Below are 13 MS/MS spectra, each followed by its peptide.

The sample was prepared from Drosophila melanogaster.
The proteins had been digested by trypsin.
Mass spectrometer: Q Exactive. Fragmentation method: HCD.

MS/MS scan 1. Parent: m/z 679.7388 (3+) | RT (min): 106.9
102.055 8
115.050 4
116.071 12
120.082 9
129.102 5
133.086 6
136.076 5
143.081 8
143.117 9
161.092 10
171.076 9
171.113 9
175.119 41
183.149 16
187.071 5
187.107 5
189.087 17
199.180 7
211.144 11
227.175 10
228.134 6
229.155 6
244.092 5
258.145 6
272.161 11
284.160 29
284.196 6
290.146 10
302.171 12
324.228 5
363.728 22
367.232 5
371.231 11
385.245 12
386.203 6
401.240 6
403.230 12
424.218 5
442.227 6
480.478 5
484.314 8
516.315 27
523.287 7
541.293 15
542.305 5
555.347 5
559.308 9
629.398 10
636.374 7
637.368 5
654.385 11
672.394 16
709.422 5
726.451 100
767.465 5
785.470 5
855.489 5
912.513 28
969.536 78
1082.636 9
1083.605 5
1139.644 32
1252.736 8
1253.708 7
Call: STIVSAIILGLGGEPILLDR
Est. probability: 0.99
Runners-up: none
Bond coverage: 16 of 19
Matched peaks: immonium E at 102.055; internal GG at 115.050; internal LG-CO at 143.117; a2 at 161.092; b2-H2O at 171.076; internal LG at 171.113; y1 at 175.119; internal PI-CO at 183.149; internal GE at 187.071; internal VS at 187.107; b2 at 189.087; internal II-CO at 199.180; internal PI at 211.144; internal II at 227.175; internal GLG at 228.134; internal GGE at 244.092; internal VSA at 258.145; internal SAI at 272.161; b3-H2O at 284.160; internal ILG at 284.196; y2 at 290.146; b3 at 302.171; internal PIL at 324.228; y6(2+) at 363.728; internal IVSA at 371.231; internal SAII at 385.245; y3-NH3 at 386.203; b4 at 401.240; y3 at 403.230; y4 at 516.315; b6-H2O at 541.293; b6 at 559.308; y5 at 629.398; b7-H2O at 654.385; b7 at 672.394; y6-NH3 at 709.422; y6 at 726.451; b8-H2O at 767.465; b8 at 785.470; y7 at 855.489; y8 at 912.513; y9 at 969.536; y11 at 1139.644; y12 at 1252.736

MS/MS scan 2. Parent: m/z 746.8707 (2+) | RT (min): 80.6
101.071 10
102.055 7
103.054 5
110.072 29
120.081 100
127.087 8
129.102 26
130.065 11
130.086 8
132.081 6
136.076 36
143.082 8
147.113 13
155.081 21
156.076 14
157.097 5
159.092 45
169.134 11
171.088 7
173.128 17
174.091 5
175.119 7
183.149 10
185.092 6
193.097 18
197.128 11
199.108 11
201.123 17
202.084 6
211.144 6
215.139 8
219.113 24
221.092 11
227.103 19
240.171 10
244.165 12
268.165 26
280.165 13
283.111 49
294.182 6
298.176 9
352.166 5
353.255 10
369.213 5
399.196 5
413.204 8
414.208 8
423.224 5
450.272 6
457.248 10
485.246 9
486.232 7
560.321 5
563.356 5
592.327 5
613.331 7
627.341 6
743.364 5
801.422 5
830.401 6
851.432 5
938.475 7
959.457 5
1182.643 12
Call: M[+15.9949]YPSLDTLVYFK
Est. probability: 0.90
Runners-up: none
Bond coverage: 4 of 11
Matched peaks: immonium F at 120.081; y1-H2O at 129.102; y1-NH3 at 130.086; immonium Y at 136.076; y1 at 147.113; internal PSL-H2O at 280.165; a2 at 283.111; y2 at 294.182; internal PSL at 298.176; internal PSLD at 413.204; y3 at 457.248; y10 at 1182.643

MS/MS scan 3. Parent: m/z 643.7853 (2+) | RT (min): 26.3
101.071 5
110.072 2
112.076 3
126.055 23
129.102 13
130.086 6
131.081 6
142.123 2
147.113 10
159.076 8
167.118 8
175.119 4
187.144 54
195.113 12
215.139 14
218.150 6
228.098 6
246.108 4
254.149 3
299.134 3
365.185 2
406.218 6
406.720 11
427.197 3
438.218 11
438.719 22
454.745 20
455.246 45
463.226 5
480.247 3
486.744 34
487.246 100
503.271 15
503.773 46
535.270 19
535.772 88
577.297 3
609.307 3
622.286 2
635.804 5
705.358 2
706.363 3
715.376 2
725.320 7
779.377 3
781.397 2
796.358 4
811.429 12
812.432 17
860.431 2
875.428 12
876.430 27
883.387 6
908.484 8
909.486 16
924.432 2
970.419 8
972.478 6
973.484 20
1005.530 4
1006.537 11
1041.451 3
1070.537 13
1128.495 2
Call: SASASSAFDSNSR
Est. probability: 0.90
Runners-up: none
Bond coverage: 8 of 12
Matched peaks: a2 at 131.081; b2 at 159.076; y1 at 175.119; b3-H2O at 228.098; b3 at 246.108; b4-H2O at 299.134; y4 at 463.226; y6 at 725.320; y7 at 796.358; y8 at 883.387; y9 at 970.419; y10 at 1041.451; y11 at 1128.495

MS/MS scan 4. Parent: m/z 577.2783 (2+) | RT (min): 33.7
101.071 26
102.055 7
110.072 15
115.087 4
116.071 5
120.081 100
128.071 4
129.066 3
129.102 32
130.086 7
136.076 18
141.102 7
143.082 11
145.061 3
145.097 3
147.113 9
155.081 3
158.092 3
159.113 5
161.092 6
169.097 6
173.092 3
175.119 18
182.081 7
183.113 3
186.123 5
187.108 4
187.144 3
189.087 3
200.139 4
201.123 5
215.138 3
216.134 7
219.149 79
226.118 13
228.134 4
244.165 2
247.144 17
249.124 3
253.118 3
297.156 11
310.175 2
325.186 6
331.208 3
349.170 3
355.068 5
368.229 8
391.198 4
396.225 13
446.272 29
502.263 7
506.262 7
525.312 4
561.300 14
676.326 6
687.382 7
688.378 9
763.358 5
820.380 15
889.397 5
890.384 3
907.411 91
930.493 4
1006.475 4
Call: FVSGSDDGTLR
Est. probability: 0.99
Runners-up: none
Bond coverage: 8 of 10
Matched peaks: immonium F at 120.081; internal SG at 145.061; y1-NH3 at 158.092; internal VS-CO at 159.113; internal VS-H2O at 169.097; y1 at 175.119; internal VS at 187.108; internal TL-CO at 187.144; internal TL at 215.138; a2 at 219.149; b2 at 247.144; b4 at 391.198; y4 at 446.272; y5 at 561.300; y6 at 676.326; y7 at 763.358; y8 at 820.380; y9-H2O at 889.397; y9-NH3 at 890.384; y9 at 907.411; y10 at 1006.475

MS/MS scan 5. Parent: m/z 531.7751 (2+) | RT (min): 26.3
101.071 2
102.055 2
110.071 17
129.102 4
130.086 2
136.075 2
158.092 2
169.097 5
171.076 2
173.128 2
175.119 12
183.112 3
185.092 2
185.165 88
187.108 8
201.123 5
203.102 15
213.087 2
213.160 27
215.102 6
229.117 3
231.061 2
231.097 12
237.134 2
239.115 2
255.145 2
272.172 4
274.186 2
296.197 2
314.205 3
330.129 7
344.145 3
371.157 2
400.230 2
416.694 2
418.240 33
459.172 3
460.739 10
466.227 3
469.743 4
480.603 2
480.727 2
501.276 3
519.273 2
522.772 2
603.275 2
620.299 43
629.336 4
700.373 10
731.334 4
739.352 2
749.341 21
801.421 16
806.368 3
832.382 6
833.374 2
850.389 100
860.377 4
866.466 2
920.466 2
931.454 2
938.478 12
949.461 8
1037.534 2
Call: LVTESDGSVR
Est. probability: 0.99
Runners-up: none
Bond coverage: 7 of 9
Matched peaks: immonium E at 102.055; y1-NH3 at 158.092; internal SV-H2O at 169.097; internal VT-CO at 173.128; y1 at 175.119; internal VT-H2O at 183.112; a2 at 185.165; internal SV at 187.108; internal VT at 201.123; internal TE-CO at 203.102; internal TE-H2O at 213.087; b2 at 213.160; internal TE at 231.097; y2 at 274.186; b3-H2O at 296.197; b3 at 314.205; y4-H2O at 400.230; y8-H2O(2+) at 416.694; y4 at 418.240; y9-H2O(2+) at 466.227; p-H2O(2+) at 522.772; y6-NH3 at 603.275; y6 at 620.299; y7-H2O at 731.334; y7 at 749.341; y8-H2O at 832.382; y8 at 850.389; y9-H2O at 931.454; y9 at 949.461

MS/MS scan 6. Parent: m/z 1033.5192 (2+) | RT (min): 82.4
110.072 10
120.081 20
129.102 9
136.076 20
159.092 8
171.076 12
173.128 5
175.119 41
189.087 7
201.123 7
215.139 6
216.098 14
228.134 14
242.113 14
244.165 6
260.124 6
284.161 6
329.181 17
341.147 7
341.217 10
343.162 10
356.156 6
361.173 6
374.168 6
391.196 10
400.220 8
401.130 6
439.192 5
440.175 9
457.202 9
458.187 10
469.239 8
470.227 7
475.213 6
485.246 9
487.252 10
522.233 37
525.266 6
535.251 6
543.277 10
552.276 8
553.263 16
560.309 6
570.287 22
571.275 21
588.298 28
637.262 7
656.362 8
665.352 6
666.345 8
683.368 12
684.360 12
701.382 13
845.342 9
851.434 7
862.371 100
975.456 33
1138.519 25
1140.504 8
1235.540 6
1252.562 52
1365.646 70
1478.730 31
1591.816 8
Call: TSATNLIINYLPQDMTDR
Est. probability: 0.99
Runners-up: none
Bond coverage: 14 of 17
Matched peaks: immonium Y at 136.076; b2-H2O at 171.076; y1 at 175.119; b2 at 189.087; internal TN at 216.098; internal NL at 228.134; b3-H2O at 242.113; b3 at 260.124; internal TNL at 329.181; internal PQD at 341.147; internal NLI at 341.217; b4-H2O at 343.162; b4 at 361.173; y3-NH3 at 374.168; y3 at 391.196; internal ATNL at 400.220; b5-H2O at 457.202; b5-NH3 at 458.187; b5 at 475.213; y4 at 522.233; b6-H2O at 570.287; b6-NH3 at 571.275; b6 at 588.298; y5 at 637.262; b7-H2O at 683.368; b7-NH3 at 684.360; b7 at 701.382; y7-NH3 at 845.342; y7 at 862.371; y8 at 975.456; y9 at 1138.519; y10-NH3 at 1235.540; y10 at 1252.562; y11 at 1365.646; y12 at 1478.730; y13 at 1591.816

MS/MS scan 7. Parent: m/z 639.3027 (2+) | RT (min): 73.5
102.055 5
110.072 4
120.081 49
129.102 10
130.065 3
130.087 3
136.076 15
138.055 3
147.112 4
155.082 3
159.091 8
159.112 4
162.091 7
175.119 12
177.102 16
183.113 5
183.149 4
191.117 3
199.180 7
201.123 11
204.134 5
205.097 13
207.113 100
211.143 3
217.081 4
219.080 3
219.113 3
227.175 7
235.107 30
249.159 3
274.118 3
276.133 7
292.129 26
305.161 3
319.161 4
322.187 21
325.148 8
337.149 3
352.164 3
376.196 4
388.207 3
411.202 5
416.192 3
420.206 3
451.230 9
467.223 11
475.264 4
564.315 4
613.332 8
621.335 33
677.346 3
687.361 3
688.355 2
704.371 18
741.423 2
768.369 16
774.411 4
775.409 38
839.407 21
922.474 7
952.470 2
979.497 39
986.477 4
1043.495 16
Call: SFGFAM[+15.9949]GLEFR
Est. probability: 0.99
Runners-up: none
Bond coverage: 9 of 10
Matched peaks: immonium E at 102.055; immonium F at 120.081; y1 at 175.119; internal FG-CO at 177.102; internal FA-CO at 191.117; internal FG at 205.097; a2 at 207.113; internal AM[+15.9949] at 219.080; internal FA at 219.113; b2 at 235.107; b3-H2O at 274.118; internal GFA at 276.133; b3 at 292.129; y2-NH3 at 305.161; y2 at 322.187; internal FGF at 352.164; y7-CH4SO(2+) at 388.207; y7-H2O(2+) at 411.202; y7(2+) at 420.206; y3 at 451.230; y4 at 564.315; y5 at 621.335; y6-CH4SO at 704.371; y6 at 768.369; y7-CH4SO at 775.409; y7 at 839.407; y8-CH4SO at 922.474; y9-CH4SO at 979.497; y8 at 986.477; y9 at 1043.495

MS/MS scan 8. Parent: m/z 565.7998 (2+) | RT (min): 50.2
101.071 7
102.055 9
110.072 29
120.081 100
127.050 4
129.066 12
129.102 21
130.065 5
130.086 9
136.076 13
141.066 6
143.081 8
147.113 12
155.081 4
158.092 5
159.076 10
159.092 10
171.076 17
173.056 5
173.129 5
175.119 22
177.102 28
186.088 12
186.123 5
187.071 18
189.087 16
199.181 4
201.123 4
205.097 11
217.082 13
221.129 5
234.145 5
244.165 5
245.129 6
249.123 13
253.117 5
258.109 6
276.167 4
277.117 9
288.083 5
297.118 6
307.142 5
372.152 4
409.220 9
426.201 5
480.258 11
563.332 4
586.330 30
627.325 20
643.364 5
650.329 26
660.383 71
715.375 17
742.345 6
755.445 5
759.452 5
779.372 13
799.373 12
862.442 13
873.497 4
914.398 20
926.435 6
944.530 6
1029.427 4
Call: GEANVPFIQR
Est. probability: 0.99
Runners-up: none
Bond coverage: 6 of 9
Matched peaks: immonium Q at 101.071; immonium E at 102.055; immonium F at 120.081; y1-NH3 at 158.092; a2 at 159.076; y1 at 175.119; b2 at 187.071; b3 at 258.109; b4 at 372.152; y4 at 563.332; y5-NH3 at 643.364; y5 at 660.383; y6 at 759.452; y7 at 873.497; y8 at 944.530

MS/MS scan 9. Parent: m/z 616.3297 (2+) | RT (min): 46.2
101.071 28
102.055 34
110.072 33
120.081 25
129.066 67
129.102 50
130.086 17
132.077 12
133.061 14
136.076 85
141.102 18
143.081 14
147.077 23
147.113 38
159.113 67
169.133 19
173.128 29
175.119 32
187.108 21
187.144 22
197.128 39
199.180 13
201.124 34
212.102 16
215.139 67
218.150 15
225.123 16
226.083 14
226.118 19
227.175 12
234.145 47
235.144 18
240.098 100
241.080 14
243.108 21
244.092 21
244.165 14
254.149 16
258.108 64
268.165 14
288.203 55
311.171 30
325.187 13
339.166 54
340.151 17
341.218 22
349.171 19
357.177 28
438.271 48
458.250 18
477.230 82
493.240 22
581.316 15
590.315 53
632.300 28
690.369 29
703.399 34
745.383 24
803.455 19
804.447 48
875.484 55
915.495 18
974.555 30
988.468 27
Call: SVNQITEEIAK
Est. probability: 0.90
Runners-up: none
Bond coverage: 5 of 10
Matched peaks: immonium Q at 101.071; immonium E at 102.055; y1-H2O at 129.102; y1-NH3 at 130.086; y1 at 147.113; a2 at 159.113; b2 at 187.108; y2-NH3 at 201.124; y2 at 218.150; y6 at 690.369; y7 at 803.455

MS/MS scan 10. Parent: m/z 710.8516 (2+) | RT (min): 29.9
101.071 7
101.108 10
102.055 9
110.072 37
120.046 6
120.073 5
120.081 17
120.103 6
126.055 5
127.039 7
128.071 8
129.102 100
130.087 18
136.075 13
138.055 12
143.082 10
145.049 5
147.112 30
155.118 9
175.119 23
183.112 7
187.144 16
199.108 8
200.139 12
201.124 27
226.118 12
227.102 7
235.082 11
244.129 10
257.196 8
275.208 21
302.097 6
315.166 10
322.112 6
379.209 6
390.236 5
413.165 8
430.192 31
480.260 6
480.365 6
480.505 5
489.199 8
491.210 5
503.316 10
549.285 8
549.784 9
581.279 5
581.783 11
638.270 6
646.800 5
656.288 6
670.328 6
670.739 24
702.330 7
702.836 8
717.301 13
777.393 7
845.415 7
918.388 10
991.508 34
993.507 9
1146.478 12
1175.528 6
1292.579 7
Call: KADDPEFDLDKK
Est. probability: 0.99
Runners-up: none
Bond coverage: 9 of 11
Matched peaks: a1 at 101.108; immonium E at 102.055; immonium F at 120.081; y1-H2O at 129.102; y1-NH3 at 130.087; y1 at 147.112; b2-NH3 at 183.112; b2 at 200.139; y2-H2O at 257.196; y2 at 275.208; internal ADD at 302.097; b3 at 315.166; y3 at 390.236; b4-NH3 at 413.165; b4 at 430.192; internal DPEF at 489.199; internal FDLD at 491.210; y4 at 503.316; b6-H2O at 638.270; y11(2+) at 646.800; b6 at 656.288; p-NH3(2+) at 702.330; p-NH3(2+) 13C at 702.836; b8 at 918.388; y8 at 991.508; b10 at 1146.478; y11 at 1292.579

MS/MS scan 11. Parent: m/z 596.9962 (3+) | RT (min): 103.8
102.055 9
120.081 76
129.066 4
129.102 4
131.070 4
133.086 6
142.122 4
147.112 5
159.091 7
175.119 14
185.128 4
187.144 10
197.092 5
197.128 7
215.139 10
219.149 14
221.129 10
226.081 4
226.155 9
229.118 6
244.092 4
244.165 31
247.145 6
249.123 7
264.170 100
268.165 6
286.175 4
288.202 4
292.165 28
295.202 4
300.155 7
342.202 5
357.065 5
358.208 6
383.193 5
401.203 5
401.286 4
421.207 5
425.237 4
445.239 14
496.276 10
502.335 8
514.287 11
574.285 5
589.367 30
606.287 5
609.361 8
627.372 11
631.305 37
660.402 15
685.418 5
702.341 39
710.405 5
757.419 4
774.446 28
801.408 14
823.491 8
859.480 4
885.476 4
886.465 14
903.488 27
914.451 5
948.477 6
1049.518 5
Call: LTALDLITFVAGESNPK
Est. probability: 0.99
Runners-up: none
Bond coverage: 14 of 16
Matched peaks: immonium E at 102.055; immonium F at 120.081; internal AG at 129.066; y1-H2O at 129.102; y1 at 147.112; internal AL at 185.128; a2 at 187.144; b2-H2O at 197.128; b2 at 215.139; internal FV-CO at 219.149; internal TF-CO at 221.129; y2-H2O at 226.155; internal LD at 229.118; y2 at 244.165; internal FV at 247.145; internal TF at 249.123; b3-H2O at 268.165; b3 at 286.175; internal ALD at 300.155; internal LDL at 342.202; y3 at 358.208; internal TALD at 401.203; y4 at 445.239; b5-H2O at 496.276; b5 at 514.287; y5 at 574.285; b6-H2O at 609.361; b6 at 627.372; y6 at 631.305; y7 at 702.341; y8 at 801.408; b8-H2O at 823.491; y9 at 948.477; y10 at 1049.518

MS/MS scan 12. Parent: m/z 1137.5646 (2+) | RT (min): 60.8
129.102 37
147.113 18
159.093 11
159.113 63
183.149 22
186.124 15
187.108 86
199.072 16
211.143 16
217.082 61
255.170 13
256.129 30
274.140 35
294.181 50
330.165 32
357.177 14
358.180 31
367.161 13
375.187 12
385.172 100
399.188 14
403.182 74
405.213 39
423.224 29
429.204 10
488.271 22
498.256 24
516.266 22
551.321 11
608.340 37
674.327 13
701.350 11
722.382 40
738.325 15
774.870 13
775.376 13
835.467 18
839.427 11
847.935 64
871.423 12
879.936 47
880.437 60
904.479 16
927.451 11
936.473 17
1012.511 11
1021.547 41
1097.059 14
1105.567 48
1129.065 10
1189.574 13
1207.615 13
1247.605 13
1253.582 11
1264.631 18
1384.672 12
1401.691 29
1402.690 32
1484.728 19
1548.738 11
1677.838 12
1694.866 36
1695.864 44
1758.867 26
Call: SVSELPIM[+15.9949]HQDWLNGKEFK
Est. probability: 0.99
Runners-up: none
Bond coverage: 15 of 18
Matched peaks: y1-H2O at 129.102; y1 at 147.113; immonium W at 159.093; a2 at 159.113; internal LP-CO at 183.149; internal GK at 186.124; b2 at 187.108; internal SE-H2O at 199.072; internal LP at 211.143; internal SE at 217.082; b3-H2O at 256.129; b3 at 274.140; y2 at 294.181; internal SEL at 330.165; internal PIM[+15.9949] at 358.180; a4 at 375.187; b4-H2O at 385.172; b4 at 403.182; y3-H2O at 405.213; y3 at 423.224; a5 at 488.271; b5-H2O at 498.256; b5 at 516.266; y4 at 551.321; y5 at 608.340; y11(2+) at 701.350; y6 at 722.382; internal PIM[+15.9949]HQD at 738.325; y12(2+) at 774.870; y12(2+) 13C at 775.376; y7 at 835.467; y14-CH4SO(2+) at 847.935; y14-NH3(2+) at 871.423; y14(2+) at 879.936; y14(2+) 13C at 880.437; y15-CH4SO(2+) at 904.479; y15(2+) at 936.473; y8 at 1021.547; p-CH4SO(2+) at 1105.567; y10-NH3 at 1247.605; b11 at 1253.582; y10 at 1264.631; y11-NH3 at 1384.672; y11 at 1401.691; y11 13C at 1402.690; y12-CH4SO at 1484.728; y12 at 1548.738; y14-CH4SO at 1694.866; y14-CH4SO 13C at 1695.864; y14 at 1758.867

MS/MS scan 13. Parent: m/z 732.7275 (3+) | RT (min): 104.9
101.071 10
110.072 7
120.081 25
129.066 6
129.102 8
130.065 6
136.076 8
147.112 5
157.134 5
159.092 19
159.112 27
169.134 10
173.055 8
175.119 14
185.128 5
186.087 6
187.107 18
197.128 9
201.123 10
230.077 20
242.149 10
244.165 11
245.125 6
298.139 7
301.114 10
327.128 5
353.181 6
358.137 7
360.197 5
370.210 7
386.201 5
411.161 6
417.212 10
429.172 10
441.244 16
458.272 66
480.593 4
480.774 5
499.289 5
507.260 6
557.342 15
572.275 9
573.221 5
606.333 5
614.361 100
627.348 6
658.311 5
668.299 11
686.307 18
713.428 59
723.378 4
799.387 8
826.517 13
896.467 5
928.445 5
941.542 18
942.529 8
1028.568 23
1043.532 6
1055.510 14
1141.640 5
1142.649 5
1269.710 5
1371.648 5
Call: DGGAGASGILQQLSDIVGVPVSR
Est. probability: 0.99
Runners-up: none
Bond coverage: 18 of 22
Matched peaks: immonium Q at 101.071; internal GA at 129.066; internal VS-CO at 159.112; internal VP-CO at 169.134; b2 at 173.055; y1 at 175.119; internal GGA at 186.087; internal VS at 187.107; internal VP at 197.128; internal LS at 201.123; b3 at 230.077; internal LQ at 242.149; y2-NH3 at 245.125; b4 at 301.114; b5 at 358.137; internal LQQ at 370.210; b6-H2O at 411.161; b6 at 429.172; y4-NH3 at 441.244; y4 at 458.272; y5 at 557.342; b8 at 573.221; y6 at 614.361; a9 at 658.311; b9-H2O at 668.299; b9 at 686.307; y7 at 713.428; b10 at 799.387; y8 at 826.517; y9 at 941.542; y10 at 1028.568; b12 at 1055.510; y11 at 1141.640; y11 13C at 1142.649; y12 at 1269.710